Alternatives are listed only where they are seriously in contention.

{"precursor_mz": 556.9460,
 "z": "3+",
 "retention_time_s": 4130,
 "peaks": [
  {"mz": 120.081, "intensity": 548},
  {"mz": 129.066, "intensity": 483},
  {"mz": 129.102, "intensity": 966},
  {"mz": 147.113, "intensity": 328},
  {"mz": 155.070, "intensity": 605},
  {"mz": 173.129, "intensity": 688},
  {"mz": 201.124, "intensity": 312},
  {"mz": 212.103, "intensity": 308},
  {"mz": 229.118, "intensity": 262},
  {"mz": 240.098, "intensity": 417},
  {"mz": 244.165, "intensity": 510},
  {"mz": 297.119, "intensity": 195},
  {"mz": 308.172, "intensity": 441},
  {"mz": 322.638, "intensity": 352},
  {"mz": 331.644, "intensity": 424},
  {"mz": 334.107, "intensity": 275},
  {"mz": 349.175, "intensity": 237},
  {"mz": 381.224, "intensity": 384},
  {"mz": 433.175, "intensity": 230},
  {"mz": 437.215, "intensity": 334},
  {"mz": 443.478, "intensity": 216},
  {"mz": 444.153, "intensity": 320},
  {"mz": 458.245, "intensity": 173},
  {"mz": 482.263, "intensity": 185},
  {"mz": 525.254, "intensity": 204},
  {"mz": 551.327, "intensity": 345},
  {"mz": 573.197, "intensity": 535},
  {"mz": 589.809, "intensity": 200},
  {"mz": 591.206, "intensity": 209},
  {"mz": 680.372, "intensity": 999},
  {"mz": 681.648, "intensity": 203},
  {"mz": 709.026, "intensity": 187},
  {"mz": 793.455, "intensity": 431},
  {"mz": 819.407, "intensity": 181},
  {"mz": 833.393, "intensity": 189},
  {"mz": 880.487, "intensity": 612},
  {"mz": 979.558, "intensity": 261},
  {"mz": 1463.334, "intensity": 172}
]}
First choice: EQGM[Oxidation]EVVSIEGIHPK
How sure: 0.99
Alternatives: none found
Calculated mass: 1667.8189 Da; Error: -1.6 ppm; Explained intensity: 56%; Cleavages seen: 9 of 14; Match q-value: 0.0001; Measured neutral mass: 1667.816 Da
Peak labels: y1-18 (129.102); y1 (147.113); b2-18 (240.098); y2 (244.165); b3-18 (297.119); internal-GIH (308.172); internal-GM[Oxidation]E (334.107); y3 (381.224); internal-GM[Oxidation]EV (433.175); internal-EGIH (437.215); b4-18 (444.153); y5 (551.327); b5-18 (573.197); b5 (591.206); y6 (680.372); y7 (793.455); y8 (880.487); y9 (979.558)

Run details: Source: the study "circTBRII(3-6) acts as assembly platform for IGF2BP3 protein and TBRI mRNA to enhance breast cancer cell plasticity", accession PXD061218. The biological source of the sample is Homo sapiens. Enzyme used for proteolysis: trypsin. Acquired on Orbitrap Exploris 480 with HCD.